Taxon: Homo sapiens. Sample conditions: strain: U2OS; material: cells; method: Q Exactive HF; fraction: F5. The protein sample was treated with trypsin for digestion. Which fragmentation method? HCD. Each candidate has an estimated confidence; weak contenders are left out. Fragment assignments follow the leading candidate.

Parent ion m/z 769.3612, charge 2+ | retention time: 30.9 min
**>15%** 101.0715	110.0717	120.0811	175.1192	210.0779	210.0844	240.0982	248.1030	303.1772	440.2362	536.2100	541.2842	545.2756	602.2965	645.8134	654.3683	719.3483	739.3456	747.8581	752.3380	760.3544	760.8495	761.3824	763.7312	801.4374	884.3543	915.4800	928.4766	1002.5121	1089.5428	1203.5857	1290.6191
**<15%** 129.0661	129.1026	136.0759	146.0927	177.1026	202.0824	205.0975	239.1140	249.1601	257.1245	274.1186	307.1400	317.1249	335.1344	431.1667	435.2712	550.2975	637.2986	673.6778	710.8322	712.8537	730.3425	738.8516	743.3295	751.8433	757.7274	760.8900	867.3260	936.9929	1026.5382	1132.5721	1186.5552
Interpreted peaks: y4 (541.2842), imm F (120.0811), prec-NH3^2 (760.8495), y8 (1002.5121), y3 (440.2362), y9 (1089.5428), y1 (175.1192), b2 (248.1030), y5 (654.3683), y2 (303.1772), y7 (915.4800), y11^2 (645.8134), y6 (801.4374), b8 (884.3543), y10 (1203.5857), imm H (110.0717), y11 (1290.6191), b5 (536.2100), prec-H2O^2 (760.3544), y12^2 (719.3483), y10^2 (602.2965), y9^2 (545.2756), imm Q (101.0715), y11-NH3^2 (637.2986), b3 (335.1344), y12-NH3^2 (710.8322), b3-H2O (317.1249), b8-NH3 (867.3260), int(SN) (202.0824), a3 (307.1400), b4-H2O (431.1667), int(TH) (239.1140), y10-NH3 (1186.5552)
Peptide matches:
1. [Carbamyl]-GFSNSSNFITHQR, firm
Molecular formula: C65H96N22O22 | Explained intensity: 70% | From protein: Zinc finger and SCAN domain-containing protein 2 (ZSCAN2, Q7Z7L9) | Location: 594-606 | Observed mass: 1536.708 Da | Order taken from the database: none